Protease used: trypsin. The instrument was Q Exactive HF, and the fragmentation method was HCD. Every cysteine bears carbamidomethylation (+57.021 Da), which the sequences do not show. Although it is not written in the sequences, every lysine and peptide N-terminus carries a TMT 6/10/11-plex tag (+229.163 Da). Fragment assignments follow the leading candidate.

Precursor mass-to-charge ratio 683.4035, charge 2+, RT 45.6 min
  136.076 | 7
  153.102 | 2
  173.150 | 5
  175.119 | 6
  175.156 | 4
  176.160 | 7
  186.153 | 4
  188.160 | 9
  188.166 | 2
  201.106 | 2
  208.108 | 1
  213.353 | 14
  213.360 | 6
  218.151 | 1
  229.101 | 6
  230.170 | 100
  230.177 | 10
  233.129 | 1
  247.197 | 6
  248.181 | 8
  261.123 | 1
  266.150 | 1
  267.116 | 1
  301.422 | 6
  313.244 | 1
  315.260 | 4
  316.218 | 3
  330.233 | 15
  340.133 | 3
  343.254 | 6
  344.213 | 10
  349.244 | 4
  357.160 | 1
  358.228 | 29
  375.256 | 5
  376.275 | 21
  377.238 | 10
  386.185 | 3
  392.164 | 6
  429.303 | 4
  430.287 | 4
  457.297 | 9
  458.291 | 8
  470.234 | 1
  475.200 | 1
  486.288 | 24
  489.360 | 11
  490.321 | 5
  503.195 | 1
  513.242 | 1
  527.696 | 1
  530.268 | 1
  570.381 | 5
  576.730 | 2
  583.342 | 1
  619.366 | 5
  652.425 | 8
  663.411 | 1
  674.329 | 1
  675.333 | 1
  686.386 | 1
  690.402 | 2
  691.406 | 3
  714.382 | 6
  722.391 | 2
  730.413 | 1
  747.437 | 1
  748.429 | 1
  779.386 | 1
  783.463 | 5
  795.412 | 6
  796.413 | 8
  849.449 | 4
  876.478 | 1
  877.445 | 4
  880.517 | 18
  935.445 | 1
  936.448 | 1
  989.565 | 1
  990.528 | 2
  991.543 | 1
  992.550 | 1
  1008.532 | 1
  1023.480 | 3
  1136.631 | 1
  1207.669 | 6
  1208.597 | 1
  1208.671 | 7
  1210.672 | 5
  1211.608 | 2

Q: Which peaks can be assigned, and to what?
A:
  376.28 y1 +K
  489.36 y2 +L
  652.43 y3 +Y
  783.46 y4 +M
  880.52 y5 +P
  358.23 b1 +Q
  486.29 b2 +Q
  583.34 b3 +P
  714.38 b4 +M
  877.45 b5 +Y
  990.53 b6 +L
  991.54 y6-NH3
  330.23 a1
  458.29 a2
  686.39 a4
  849.45 a5
  357.16 int. QPM
  392.16 int. PMY
  136.08 imm. Y
  230.17 intact tag

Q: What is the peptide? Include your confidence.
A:
1. QQPMYLK (very high)

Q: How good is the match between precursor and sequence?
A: m/z (calc) = 683.4019; error = +2.4 ppm.

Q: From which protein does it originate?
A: Protein KRI1 homolog (Kri1, Q8VDQ9), residues 116 to 122.

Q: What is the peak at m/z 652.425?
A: For m/z 652.425, the assignment is y3: the last 3 residues (YLK), charge 1+.